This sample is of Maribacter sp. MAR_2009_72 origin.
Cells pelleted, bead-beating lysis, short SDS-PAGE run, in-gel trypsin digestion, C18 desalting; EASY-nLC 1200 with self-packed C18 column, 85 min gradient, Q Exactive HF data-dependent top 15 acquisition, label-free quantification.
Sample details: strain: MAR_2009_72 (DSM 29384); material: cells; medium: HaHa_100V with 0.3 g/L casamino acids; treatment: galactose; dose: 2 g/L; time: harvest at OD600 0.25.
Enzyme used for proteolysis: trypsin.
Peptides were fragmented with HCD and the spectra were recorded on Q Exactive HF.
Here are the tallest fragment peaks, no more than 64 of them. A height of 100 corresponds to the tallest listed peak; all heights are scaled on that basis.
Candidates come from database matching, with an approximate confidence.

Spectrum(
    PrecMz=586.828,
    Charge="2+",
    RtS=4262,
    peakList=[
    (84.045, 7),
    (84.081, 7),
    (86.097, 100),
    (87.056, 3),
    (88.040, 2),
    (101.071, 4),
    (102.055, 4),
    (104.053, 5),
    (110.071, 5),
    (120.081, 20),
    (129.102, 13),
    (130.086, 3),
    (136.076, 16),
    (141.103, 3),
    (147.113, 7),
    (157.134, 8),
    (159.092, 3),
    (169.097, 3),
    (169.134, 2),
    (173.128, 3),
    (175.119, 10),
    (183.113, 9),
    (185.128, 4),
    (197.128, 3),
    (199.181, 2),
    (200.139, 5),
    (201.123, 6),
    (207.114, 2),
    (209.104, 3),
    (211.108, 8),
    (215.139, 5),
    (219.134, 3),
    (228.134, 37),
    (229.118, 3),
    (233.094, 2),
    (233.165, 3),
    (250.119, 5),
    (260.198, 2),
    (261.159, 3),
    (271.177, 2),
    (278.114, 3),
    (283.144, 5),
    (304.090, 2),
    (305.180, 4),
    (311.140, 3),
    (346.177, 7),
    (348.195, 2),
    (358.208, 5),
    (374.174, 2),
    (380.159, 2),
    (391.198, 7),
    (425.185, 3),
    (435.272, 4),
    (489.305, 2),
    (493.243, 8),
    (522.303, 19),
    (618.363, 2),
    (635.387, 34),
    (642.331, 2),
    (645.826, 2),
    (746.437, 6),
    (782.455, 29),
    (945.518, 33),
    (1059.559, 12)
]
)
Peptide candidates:
- INYFLSFIR, 99%
Chemical formula: C58H85N13O13
Theoretical neutral mass: 1171.6390 Da
Explained intensity: 73%
Cleavages seen: 7 of 8
Stretches of unproven order: F7-I8
Fragment ions:
y1: 175.119
y3: 435.272
y4: 522.303
y5: 635.387
y6: 782.455
y7: 945.518
y8: 1059.559
b2: 228.134
b3: 391.198
y2-NH3: 271.177
y5-NH3: 618.363
b2-NH3: 211.108
b3-NH3: 374.174
a2: 200.139
internal LS-CO: 173.128
internal LS-H2O: 183.113
internal LS: 201.123
internal FL-CO: 233.165
internal NY-CO: 250.119
internal FL: 261.159
internal NY: 278.114
internal YF-CO: 283.144
internal YF: 311.140
internal NYF: 425.185
immonium L/I: 86.097
immonium N: 87.056
immonium F: 120.081
immonium Y: 136.076